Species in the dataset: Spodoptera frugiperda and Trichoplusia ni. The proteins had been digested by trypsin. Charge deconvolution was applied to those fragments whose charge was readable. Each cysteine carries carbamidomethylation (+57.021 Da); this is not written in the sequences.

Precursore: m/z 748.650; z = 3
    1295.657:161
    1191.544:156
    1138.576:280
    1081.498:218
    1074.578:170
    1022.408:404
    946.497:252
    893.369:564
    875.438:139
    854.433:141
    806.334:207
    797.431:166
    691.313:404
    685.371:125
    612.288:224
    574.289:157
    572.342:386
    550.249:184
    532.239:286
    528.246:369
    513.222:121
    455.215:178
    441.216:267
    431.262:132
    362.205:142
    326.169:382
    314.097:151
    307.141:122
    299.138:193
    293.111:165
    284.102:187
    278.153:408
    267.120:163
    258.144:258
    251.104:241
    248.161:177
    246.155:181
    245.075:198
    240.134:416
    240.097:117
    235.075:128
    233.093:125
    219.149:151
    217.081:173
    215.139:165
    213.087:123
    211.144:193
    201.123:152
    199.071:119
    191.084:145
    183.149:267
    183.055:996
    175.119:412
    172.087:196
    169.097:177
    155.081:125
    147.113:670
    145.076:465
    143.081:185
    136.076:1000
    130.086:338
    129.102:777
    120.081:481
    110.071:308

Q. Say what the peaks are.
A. 129.102 [y_1-H2O+] | 130.086 [y_1-NH3+] | 136.076 [Y immonium] | 147.113 [y_1+] | 240.134 [b_2-H2O+] | 258.144 [b_2+] | 278.153 [y_2+] | 326.169 [int PLD] | 441.216 [y_3+] | 455.215 [int EPLD] | 528.246 [y_4+] | 532.239 [b_4-H2O+] | 550.249 [b_4+] | 691.313 [y_5+] | 806.334 [y_6+] | 893.369 [y_7+] | 1022.408 [y_8+]

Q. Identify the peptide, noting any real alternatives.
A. EKYEPLDESMESDYSYMK
Conf.: 0.99
Close rivals: nothing close

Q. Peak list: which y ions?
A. y1, y2, y3, y4, y5, y6, y7 and y8.

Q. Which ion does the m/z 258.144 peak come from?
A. The peak at m/z 258.144 is the ion b_2+, which here means the first 2 residues (EK), charge 1+.

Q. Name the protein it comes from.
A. 6-phosphofructo-2-kinase/fructose-2, 6-bisphosphatase isoform X1 (LOC118269058, A0A9R0EK07, Spodoptera frugiperda), residues 229 to 246.